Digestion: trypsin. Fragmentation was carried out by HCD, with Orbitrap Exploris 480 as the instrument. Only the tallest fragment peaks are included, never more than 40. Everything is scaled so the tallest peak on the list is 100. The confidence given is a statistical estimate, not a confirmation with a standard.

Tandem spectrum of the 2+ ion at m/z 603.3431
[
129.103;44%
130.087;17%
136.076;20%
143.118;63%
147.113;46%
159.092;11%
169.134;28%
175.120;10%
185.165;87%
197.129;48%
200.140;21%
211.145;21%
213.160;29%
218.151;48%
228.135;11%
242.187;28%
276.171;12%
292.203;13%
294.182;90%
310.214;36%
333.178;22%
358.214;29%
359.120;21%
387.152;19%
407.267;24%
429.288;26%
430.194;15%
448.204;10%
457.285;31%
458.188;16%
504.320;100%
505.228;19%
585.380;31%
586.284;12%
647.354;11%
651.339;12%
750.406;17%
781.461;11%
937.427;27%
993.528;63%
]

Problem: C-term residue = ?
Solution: K, that is, lysine.

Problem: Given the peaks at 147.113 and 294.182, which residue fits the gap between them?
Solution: For a gap of 147.069, the match is phenylalanine (F), with residue mass 147.068.

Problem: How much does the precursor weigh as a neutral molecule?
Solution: 1204.672 Da, from (m/z − 1.00728) × 2.

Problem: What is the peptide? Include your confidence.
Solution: {"IVSGVVEDLFK": "99%"}

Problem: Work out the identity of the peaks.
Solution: 147.113 [y1] | 294.182 [y2] | 407.267 [y3] | 651.339 [y5] | 750.406 [y6] | 993.528 [y9] | 213.160 [b2] | 129.103 [y1-H2O] | 130.087 [y1-NH3] | 276.171 [y2-H2O] | 185.165 [a2] | 505.228 [int(EDLF)]